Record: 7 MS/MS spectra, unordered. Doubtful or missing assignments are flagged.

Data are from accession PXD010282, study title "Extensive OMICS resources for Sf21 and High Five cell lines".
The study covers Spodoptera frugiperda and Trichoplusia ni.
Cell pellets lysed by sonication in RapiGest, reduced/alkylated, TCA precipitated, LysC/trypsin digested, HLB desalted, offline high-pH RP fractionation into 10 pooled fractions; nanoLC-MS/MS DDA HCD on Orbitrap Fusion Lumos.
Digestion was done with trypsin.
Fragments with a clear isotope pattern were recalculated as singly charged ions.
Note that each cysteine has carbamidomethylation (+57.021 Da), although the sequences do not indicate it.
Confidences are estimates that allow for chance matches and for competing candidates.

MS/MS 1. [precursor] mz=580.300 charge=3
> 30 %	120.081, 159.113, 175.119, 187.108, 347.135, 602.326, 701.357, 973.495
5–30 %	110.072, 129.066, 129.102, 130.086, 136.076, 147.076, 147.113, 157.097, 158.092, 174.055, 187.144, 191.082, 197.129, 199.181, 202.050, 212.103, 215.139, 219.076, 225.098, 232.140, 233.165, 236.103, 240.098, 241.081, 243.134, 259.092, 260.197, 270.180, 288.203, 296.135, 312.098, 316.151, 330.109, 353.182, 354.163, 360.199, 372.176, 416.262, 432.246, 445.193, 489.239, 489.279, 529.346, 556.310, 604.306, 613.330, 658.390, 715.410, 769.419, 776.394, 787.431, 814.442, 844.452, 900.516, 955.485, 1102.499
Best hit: unidentified

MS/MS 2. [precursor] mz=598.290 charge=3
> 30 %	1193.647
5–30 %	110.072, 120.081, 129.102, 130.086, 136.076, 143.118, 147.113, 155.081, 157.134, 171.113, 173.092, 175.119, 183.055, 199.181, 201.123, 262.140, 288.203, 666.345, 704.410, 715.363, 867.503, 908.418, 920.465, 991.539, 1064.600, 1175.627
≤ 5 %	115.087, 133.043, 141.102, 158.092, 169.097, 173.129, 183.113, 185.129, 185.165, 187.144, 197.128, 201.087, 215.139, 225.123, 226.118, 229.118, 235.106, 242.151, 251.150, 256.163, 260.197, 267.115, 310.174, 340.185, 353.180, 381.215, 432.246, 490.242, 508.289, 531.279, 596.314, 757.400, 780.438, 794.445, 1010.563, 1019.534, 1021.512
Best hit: no reliable match

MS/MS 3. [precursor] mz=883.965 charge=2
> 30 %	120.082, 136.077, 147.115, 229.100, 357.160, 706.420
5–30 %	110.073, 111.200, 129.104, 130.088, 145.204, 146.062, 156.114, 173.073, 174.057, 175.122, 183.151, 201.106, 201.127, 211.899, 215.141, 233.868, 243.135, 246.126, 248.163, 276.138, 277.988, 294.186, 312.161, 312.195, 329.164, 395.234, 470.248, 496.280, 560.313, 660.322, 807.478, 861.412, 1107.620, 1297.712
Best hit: none found

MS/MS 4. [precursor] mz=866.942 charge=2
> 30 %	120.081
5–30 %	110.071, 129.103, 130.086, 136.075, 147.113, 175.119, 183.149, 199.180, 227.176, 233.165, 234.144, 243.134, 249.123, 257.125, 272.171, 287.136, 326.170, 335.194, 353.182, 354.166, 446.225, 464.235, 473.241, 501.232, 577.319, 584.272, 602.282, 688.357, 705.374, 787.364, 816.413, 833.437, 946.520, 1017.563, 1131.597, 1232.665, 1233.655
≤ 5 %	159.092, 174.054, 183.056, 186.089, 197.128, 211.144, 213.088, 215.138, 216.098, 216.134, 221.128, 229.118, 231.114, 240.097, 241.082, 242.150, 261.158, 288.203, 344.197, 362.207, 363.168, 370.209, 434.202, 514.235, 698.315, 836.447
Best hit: KSQEEGLSNTLEELR, probability 70%
Peak assignments: y(10) at 1131.597, y(1) at 175.119, b(5)-H2O at 584.272, b(4) at 473.241, b(5) at 602.282, y(2) at 288.203, b(3) at 344.197, b(2) at 216.134

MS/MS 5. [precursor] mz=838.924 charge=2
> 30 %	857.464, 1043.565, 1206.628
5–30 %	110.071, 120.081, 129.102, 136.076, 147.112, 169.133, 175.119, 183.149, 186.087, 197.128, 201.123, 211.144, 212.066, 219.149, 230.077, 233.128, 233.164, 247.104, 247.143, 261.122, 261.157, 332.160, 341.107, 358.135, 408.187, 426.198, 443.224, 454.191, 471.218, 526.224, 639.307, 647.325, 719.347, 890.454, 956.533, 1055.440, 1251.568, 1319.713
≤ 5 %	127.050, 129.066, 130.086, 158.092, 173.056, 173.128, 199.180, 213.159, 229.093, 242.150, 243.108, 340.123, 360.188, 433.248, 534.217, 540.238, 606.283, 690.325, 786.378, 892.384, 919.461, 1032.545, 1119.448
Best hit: no reliable match

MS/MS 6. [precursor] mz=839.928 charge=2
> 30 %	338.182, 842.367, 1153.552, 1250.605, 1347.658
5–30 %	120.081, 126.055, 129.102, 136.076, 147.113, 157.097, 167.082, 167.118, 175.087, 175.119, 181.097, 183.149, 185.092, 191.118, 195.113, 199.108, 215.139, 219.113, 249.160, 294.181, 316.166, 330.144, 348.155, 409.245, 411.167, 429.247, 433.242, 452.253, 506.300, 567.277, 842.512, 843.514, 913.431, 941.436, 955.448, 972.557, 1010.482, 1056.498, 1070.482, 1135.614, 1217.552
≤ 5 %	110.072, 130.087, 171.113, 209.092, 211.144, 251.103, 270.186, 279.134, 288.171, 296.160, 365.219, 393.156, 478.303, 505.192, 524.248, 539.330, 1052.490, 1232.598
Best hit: none found

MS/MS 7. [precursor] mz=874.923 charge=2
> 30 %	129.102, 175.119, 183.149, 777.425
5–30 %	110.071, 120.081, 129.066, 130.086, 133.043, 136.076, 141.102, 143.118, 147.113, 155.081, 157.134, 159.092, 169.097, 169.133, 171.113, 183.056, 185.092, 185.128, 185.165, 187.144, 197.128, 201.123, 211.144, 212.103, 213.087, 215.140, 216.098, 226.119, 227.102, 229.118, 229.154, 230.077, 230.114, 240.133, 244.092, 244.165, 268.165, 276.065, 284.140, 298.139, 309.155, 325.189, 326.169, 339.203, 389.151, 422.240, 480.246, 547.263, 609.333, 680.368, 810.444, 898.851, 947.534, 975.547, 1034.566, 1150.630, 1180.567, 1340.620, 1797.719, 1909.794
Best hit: none found